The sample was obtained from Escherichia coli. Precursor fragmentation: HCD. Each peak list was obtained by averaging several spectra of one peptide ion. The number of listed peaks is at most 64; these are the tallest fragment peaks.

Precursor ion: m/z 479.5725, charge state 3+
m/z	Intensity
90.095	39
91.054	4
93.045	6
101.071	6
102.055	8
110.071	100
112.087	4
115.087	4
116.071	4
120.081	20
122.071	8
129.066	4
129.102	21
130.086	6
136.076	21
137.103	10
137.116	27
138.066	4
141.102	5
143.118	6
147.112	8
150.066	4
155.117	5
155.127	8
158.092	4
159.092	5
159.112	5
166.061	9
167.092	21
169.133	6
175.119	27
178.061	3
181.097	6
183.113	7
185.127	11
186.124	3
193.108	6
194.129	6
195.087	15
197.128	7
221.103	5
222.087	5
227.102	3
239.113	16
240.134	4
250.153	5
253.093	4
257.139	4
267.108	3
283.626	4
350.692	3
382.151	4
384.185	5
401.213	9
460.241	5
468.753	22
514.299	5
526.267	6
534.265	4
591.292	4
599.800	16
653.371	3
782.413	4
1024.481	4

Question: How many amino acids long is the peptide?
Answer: Length: 11 residues.

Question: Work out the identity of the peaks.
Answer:
y1 +R	175.12
y3 +PE	401.21
y4 +I	514.30
y7++ +HER	468.75
y8++ +D	526.27
y9++ +F	599.80
b2 +TH	239.11
y1-NH3	158.09
y3-NH3	384.19
y5-NH3	653.37
y6-NH3	782.41
y7-NH3++	460.24
y9-NH3++	591.29
b2-H2O	221.10
internal PE	227.10
internal DH	253.09
internal HE	267.11
imm(E)	102.06
imm(H)	110.07
imm(R-NH3)	112.09
imm(F)	120.08

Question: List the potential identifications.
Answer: THFDHERIPER, 0.99

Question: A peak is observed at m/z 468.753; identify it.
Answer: Peak m/z 468.753 -> y7++: the last 7 residues (HERIPER), charge 2+.

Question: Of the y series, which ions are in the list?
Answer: y1, y3, y4, y7, y8 and y9.

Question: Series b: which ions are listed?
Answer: b2.

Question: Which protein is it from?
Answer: Catalase HPII (katE, P21179), residues 115 to 125.